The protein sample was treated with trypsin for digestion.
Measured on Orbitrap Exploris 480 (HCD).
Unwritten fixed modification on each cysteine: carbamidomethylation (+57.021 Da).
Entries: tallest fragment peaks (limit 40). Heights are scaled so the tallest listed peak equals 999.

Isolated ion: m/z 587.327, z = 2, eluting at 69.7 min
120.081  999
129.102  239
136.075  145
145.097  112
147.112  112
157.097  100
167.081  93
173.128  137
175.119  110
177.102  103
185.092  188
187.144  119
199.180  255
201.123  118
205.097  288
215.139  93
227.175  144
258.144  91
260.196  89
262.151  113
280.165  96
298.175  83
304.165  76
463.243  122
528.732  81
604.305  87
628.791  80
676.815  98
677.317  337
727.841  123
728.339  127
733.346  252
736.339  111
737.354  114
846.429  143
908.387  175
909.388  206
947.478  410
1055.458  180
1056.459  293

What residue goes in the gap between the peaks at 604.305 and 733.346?
The distance between the peaks is 129.041, which fits the residue mass of glutamate (E), 129.043.

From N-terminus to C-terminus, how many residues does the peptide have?
Residue count: 10.

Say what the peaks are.
y(1) +R	175.119
y(2) +S	262.151
y(5) +NLD	604.305
y(6) +E	733.346
y(7) +I	846.429
y(8) +T	947.478
b(2) +LL	227.175
a(2)	199.180

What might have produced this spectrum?
  LLTIENLDSR, 99%
Probably co-isolated: FGVTPSIFGDASDCRK, 3+, precursor 586.28. Ions: y(1) 147.112, b(2) 205.097, b(3) 304.165, y(3) 463.243, y(6) 736.339, y(8) 908.387, y(9) 1055.458